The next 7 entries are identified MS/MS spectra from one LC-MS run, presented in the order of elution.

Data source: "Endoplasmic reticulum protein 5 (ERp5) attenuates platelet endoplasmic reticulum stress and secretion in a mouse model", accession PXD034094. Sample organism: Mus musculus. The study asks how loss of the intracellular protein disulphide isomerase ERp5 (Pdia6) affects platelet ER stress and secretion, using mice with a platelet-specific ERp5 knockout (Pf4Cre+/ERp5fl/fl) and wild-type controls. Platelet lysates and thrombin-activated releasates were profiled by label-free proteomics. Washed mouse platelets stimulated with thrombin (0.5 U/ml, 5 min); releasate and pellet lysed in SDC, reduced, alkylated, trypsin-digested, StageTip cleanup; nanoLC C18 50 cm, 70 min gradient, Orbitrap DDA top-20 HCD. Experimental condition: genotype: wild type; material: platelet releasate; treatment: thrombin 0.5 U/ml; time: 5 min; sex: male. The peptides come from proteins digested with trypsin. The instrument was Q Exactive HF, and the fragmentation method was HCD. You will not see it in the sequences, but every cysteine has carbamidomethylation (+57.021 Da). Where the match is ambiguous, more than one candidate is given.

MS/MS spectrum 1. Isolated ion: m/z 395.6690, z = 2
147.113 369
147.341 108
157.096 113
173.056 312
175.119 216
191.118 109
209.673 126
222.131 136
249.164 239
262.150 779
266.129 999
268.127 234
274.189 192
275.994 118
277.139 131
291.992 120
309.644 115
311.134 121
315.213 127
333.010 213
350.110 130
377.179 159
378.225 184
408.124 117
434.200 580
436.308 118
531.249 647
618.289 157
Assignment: GDSPGDSR, 0.99
Calculated mass: 789.3253 Da | Bond coverage: 6 of 7
Fragment assignments:
m/z 173.056: b2
m/z 175.119: y1
m/z 262.150: y2
m/z 266.129: y5²⁺
m/z 309.644: y6²⁺
m/z 377.179: y3
m/z 434.200: y4
m/z 531.249: y5
m/z 618.289: y6

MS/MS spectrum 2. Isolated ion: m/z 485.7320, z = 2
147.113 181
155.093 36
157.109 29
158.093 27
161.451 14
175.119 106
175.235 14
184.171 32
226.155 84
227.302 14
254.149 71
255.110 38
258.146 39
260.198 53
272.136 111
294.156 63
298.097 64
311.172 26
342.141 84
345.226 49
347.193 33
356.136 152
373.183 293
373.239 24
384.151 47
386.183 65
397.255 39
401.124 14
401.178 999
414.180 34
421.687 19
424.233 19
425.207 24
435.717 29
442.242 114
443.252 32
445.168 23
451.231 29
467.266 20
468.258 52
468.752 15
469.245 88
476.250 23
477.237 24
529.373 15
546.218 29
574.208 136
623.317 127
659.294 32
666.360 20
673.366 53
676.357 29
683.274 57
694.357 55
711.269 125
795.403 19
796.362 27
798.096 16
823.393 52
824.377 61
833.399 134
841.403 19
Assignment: HCFEHLK, 0.99
Calculated mass: 969.4491 Da | Bond coverage: 6 of 6 | From protein: Afamin (Afm, O89020)
Fragment assignments:
m/z 147.113: y1
m/z 260.198: y2
m/z 298.097: b2
m/z 356.136: b5²⁺
m/z 397.255: y3
m/z 414.180: int. FEH
m/z 445.168: b3
m/z 574.208: b4
m/z 673.366: y5
m/z 683.274: a5
m/z 711.269: b5
m/z 833.399: y6

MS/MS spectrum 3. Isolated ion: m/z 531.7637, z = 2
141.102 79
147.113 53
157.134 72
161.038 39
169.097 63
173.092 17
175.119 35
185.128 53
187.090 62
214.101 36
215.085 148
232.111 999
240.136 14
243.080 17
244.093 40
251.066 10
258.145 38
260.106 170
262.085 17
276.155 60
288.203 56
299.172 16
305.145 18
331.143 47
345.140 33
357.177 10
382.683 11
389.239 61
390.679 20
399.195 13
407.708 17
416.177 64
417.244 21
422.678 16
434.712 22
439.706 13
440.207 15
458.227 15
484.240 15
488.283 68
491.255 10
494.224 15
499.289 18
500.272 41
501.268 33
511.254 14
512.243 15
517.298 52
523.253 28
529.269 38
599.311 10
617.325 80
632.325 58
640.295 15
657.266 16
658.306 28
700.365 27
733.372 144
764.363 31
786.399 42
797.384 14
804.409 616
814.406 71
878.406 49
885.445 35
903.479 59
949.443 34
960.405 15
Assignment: LANM(ox)EAEIR, 0.90
Calculated mass: 1061.5175 Da | Bond coverage: 8 of 8 | From protein: Mannose-binding protein A (Mbl1, P39039)
Fragment assignments:
m/z 157.134: a2
m/z 175.119: y1
m/z 185.128: b2
m/z 288.203: y2
m/z 299.172: b3
m/z 382.683: y6²⁺
m/z 407.708: y7-CH4SO²⁺
m/z 417.244: y3
m/z 439.706: y7²⁺
m/z 440.207: y7²⁺ isotope
m/z 488.283: y4
m/z 511.254: b5-CH4SO
m/z 523.253: parent-NH3²⁺
m/z 599.311: y5-H2O
m/z 617.325: y5
m/z 700.365: y6-CH4SO
m/z 764.363: y6
m/z 814.406: y7-CH4SO
m/z 878.406: y7
m/z 885.445: y8-CH4SO
m/z 949.443: y8

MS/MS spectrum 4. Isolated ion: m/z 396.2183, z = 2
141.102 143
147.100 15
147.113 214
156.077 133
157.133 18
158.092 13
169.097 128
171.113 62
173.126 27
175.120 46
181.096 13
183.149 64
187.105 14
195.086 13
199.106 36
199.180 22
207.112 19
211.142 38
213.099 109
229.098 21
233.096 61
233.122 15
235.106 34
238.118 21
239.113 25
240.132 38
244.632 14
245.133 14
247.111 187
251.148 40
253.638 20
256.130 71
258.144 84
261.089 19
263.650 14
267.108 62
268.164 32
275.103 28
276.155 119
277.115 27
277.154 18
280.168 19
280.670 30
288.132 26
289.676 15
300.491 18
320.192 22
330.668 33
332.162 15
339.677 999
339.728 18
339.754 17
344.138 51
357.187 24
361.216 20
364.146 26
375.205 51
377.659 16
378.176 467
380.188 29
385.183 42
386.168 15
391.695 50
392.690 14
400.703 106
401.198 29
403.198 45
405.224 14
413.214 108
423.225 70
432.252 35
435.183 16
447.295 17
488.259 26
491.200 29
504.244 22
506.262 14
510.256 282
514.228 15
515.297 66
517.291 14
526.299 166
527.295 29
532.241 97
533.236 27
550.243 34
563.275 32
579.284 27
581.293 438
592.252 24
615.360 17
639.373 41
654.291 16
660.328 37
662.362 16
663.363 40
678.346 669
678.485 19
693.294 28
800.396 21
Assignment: IPASFEK, 0.99
Calculated mass: 790.4225 Da | Bond coverage: 6 of 6 | From protein: Apolipoprotein D (Apod, P51910)
Fragment assignments:
m/z 141.102: int. PA-CO
m/z 147.113: y1
m/z 169.097: int. PA
m/z 183.149: a2
m/z 207.112: int. SF-CO
m/z 211.142: b2
m/z 235.106: int. SF
m/z 238.118: int. PAS-H2O
m/z 256.130: int. PAS
m/z 258.144: y2-H2O
m/z 276.155: y2
m/z 330.668: y6-H2O²⁺
m/z 339.677: y6²⁺
m/z 403.198: int. PASF
m/z 423.225: y3
m/z 510.256: y4
m/z 532.241: int. PASFE
m/z 581.293: y5
m/z 678.346: y6

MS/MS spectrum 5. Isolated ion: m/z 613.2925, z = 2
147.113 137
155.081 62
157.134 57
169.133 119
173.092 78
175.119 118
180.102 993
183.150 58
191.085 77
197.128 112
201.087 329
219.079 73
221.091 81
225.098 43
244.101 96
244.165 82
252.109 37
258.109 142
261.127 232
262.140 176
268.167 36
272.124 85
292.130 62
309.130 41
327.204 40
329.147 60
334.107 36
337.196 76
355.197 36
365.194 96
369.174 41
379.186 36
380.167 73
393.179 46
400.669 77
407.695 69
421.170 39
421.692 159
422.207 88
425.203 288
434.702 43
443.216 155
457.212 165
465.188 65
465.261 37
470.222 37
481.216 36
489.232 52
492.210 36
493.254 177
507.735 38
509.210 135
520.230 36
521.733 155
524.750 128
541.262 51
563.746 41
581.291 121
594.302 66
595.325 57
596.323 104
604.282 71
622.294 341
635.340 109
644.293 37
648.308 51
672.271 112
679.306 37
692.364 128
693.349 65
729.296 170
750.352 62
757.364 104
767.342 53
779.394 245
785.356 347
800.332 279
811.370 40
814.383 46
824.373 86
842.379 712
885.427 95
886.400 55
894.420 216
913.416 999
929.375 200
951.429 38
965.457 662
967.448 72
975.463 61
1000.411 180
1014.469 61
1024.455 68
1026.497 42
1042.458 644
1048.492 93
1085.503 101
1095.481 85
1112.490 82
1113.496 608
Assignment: IM(ox)ADSGPIYDK, 0.99
Calculated mass: 1224.5696 Da | Bond coverage: 9 of 10 | From protein: Thrombospondin-1 (Thbs1, P35441)
Fragment assignments:
m/z 147.113: y1
m/z 197.128: b2-CH4SO
m/z 261.127: b2
m/z 262.140: y2
m/z 268.167: b3-CH4SO
m/z 425.203: y3
m/z 470.222: b5-CH4SO
m/z 581.291: parent-CH4SO²⁺
m/z 604.282: parent-H2O²⁺
m/z 635.340: y5
m/z 692.364: y6
m/z 779.394: y7
m/z 894.420: y8
m/z 965.457: y9
m/z 1048.492: y10-CH4SO
m/z 1112.490: y10

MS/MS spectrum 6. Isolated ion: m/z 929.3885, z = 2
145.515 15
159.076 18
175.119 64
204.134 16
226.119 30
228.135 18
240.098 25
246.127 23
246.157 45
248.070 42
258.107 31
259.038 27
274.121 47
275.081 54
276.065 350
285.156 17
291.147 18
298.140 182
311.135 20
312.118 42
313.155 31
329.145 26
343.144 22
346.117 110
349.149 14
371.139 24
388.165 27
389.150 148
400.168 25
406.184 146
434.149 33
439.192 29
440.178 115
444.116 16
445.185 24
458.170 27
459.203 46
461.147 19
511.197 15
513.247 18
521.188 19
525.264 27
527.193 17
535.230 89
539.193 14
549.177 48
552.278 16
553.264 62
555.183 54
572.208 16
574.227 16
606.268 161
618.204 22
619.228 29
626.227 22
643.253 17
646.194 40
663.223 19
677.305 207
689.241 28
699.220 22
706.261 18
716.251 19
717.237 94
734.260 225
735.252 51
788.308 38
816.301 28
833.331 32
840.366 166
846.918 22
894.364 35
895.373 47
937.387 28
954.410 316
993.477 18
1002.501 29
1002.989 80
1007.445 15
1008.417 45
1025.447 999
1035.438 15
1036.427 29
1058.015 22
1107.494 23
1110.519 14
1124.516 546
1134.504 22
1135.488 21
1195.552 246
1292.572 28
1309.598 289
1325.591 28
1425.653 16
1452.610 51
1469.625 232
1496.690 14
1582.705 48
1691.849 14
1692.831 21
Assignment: DCLCNAVANYAAECAR, 0.99
Calculated mass: 1856.7604 Da | Bond coverage: 14 of 15 | From protein: von Willebrand factor (Vwf, Q8CIZ8)
Fragment assignments:
m/z 175.119: y1
m/z 246.127: int. CL-CO
m/z 246.157: y2
m/z 248.070: a2
m/z 274.121: int. CL
m/z 275.081: int. CN
m/z 276.065: b2
m/z 285.156: int. NAV
m/z 346.117: int. CNA
m/z 349.149: int. ANY
m/z 371.139: b3-H2O
m/z 388.165: int. LCN
m/z 389.150: b3
m/z 406.184: y3
m/z 434.149: int. CLC
m/z 445.185: int. CNAV
m/z 459.203: int. LCNA
m/z 521.188: a4
m/z 535.230: y4
m/z 549.177: b4
m/z 606.268: y5
m/z 646.194: b5-NH3
m/z 663.223: b5
m/z 677.305: y6
m/z 706.261: a6
m/z 716.251: b6-H2O
m/z 717.237: b6-NH3
m/z 734.260: b6
m/z 816.301: b7-NH3
m/z 833.331: b7
m/z 840.366: y7
m/z 937.387: y8-NH3
m/z 954.410: y8
m/z 1007.445: y9-H2O
m/z 1008.417: y9-NH3
m/z 1025.447: y9
m/z 1107.494: y10-NH3
m/z 1124.516: y10
m/z 1195.552: y11
m/z 1292.572: y12-NH3
m/z 1309.598: y12
m/z 1469.625: y13
m/z 1582.705: y14

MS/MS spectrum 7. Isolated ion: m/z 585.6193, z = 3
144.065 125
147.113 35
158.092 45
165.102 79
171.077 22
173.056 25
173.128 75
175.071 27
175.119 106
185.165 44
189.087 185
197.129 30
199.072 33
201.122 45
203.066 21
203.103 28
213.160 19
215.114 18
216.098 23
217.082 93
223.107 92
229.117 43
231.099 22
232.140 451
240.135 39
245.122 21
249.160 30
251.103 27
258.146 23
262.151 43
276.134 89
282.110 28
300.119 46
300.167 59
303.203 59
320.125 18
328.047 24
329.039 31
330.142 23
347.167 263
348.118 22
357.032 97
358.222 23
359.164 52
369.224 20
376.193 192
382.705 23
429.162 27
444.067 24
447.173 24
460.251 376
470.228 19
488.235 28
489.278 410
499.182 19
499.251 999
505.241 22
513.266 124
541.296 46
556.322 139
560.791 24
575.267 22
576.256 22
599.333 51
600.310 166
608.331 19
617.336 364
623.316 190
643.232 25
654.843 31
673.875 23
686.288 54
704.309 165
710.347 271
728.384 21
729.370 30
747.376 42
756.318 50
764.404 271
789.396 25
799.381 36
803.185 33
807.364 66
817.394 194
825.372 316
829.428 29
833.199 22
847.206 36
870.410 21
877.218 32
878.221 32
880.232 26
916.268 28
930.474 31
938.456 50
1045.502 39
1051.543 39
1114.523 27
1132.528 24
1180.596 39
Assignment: DTTEKELLDSYIDGR, 0.99
Calculated mass: 1753.8370 Da | Bond coverage: 12 of 14 | From protein: Prothrombin (F2, P19221)
Fragment assignments:
m/z 158.092: y1-NH3
m/z 173.056: int. DG
m/z 175.071: int. DS-CO
m/z 175.119: y1
m/z 189.087: a2
m/z 199.072: b2-H2O
m/z 201.122: int. LD-CO
m/z 203.066: int. DS
m/z 203.103: int. TT
m/z 215.114: y2-NH3
m/z 217.082: b2
m/z 223.107: int. SY-CO
m/z 229.117: int. LD
m/z 231.099: int. TE
m/z 232.140: y2
m/z 240.135: int. EK-H2O
m/z 251.103: int. SY
m/z 258.146: int. EK
m/z 300.119: b3-H2O
m/z 330.142: y3-NH3
m/z 347.167: y3
m/z 429.162: b4-H2O
m/z 447.173: b4
m/z 460.251: y4
m/z 488.235: int. TEKE
m/z 575.267: b5
m/z 623.316: y5
m/z 654.843: y11²⁺
m/z 704.309: b6
m/z 710.347: y6
m/z 789.396: a7
m/z 799.381: b7-H2O
m/z 807.364: y7-H2O
m/z 817.394: b7
m/z 825.372: y7
m/z 930.474: b8
m/z 938.456: y8
m/z 1045.502: b9
m/z 1051.543: y9
m/z 1114.523: b10-H2O
m/z 1132.528: b10